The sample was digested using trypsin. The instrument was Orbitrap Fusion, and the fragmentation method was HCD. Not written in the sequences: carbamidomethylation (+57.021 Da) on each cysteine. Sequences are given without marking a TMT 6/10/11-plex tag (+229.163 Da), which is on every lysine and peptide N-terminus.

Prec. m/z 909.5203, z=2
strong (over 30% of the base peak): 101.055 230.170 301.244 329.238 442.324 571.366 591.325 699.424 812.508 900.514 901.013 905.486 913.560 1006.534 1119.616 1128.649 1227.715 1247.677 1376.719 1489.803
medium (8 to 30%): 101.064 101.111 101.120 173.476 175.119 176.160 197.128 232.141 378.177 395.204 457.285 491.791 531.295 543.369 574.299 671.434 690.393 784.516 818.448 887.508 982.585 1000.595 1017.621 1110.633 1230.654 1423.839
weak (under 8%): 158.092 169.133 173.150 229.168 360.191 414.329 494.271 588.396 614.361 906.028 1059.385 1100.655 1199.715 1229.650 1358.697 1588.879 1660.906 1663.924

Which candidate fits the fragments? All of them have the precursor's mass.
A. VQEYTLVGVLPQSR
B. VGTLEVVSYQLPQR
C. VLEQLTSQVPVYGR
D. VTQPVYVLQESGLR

VLEQLTSQVPVYGR, option C.

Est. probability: 0.99
Fragment annotation: {"158.092": "y(1)-NH3+", "169.133": "int(VP-CO)", "175.119": "y(1)+", "197.128": "int(VP)", "230.170": "cleaved tag", "232.141": "y(2)+", "301.244": "a(1)+", "329.238": "b(1)+", "360.191": "int(PVY)", "378.177": "y(3)-NH3+", "395.204": "y(3)+", "414.329": "a(2)+", "442.324": "b(2)+", "494.271": "y(4)+", "543.369": "a(3)+", "571.366": "b(3)+", "574.299": "y(5)-NH3+", "591.325": "y(5)+", "671.434": "a(4)+", "690.393": "y(6)+", "699.424": "b(4)+", "784.516": "a(5)+", "812.508": "b(5)+", "818.448": "y(7)+", "900.514": "prec-H2O++", "901.013": "prec-NH3++", "905.486": "y(8)+", "913.560": "b(6)+", "982.585": "b(7)-H2O+", "1000.595": "b(7)+", "1006.534": "y(9)+", "1100.655": "a(8)+", "1110.633": "b(8)-H2O+", "1119.616": "y(10)+", "1128.649": "b(8)+", "1199.715": "a(9)+", "1227.715": "b(9)+", "1230.654": "y(11)-NH3+", "1247.677": "y(11)+", "1358.697": "y(12)-H2O+", "1376.719": "y(12)+", "1423.839": "b(11)+", "1489.803": "y(13)+"}